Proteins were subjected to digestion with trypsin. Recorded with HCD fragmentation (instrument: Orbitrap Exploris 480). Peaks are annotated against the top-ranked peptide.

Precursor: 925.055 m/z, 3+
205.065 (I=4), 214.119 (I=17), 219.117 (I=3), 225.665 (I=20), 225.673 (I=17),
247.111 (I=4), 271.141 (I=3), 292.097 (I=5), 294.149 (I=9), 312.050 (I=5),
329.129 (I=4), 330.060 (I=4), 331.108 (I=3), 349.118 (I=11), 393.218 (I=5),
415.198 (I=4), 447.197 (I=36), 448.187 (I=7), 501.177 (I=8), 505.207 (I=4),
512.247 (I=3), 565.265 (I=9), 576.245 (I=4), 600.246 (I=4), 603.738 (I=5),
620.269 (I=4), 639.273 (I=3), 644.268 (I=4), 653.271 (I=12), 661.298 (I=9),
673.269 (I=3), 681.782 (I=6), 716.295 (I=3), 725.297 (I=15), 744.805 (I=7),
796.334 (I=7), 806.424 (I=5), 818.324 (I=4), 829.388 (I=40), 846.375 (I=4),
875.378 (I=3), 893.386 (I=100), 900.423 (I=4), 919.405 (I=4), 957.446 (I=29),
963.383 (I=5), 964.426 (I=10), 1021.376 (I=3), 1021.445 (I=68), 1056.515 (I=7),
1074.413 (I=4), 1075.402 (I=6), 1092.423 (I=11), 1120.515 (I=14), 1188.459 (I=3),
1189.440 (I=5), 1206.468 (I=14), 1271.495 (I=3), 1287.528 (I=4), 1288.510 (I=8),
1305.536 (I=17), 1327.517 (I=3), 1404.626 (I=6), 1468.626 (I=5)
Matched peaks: 294.149 -> y2 | 393.218 -> y3 | 565.265 -> y5 | 725.297 -> y6 | 796.334 -> y7 | 893.386 -> y8 | 447.197 -> y8²⁺ | 964.426 -> y9 | 1021.445 -> y10 | 1120.515 -> y11 | 1468.626 -> y15 | 214.119 -> b2 | 271.141 -> b3 | 620.269 -> b6 | 963.383 -> b9 | 1092.423 -> b10 | 1206.468 -> b11 | 1305.536 -> b12 | 661.298 -> y6-CH4SO | 829.388 -> y8-CH4SO | 875.378 -> y8-H2O | 415.198 -> y8-CH4SO²⁺ | 900.423 -> y9-CH4SO | 957.446 -> y10-CH4SO | 1056.515 -> y11-CH4SO | 1404.626 -> y15-CH4SO | 716.295 -> b7-H2O | 1074.413 -> b10-H2O | 1075.402 -> b10-NH3 | 1188.459 -> b11-H2O | 1189.440 -> b11-NH3 | 1287.528 -> b12-H2O | 1288.510 -> b12-NH3 | 205.065 -> int GM[Oxidation] | 219.117 -> int M[Oxidation]V-CO | 247.111 -> int M[Oxidation]V | 292.097 -> int SGM[Oxidation] | 329.129 -> int PAC[Carbamidomethyl] | 349.118 -> int GSGM[Oxidation] | 501.177 -> int PAC[Carbamidomethyl]GD | 600.246 -> int PAC[Carbamidomethyl]GDV
Best hit: NVGSFDNNDENVGSGM[Oxidation]VGAPAC[Carbamidomethyl]GDVM[Oxidation]K
How sure: very high, 99%
Modifications: oxidation on M16, carbamidomethylation on C22 and oxidation on M26 | Backbone bonds with an ion: 16 of 26 | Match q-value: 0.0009 | Precursor neutral mass: 2772.143 Da | Order not fixed by the main ion series: N1-V2, S4-D6, N7-D9, G13-M16, G23-D24, M26-K27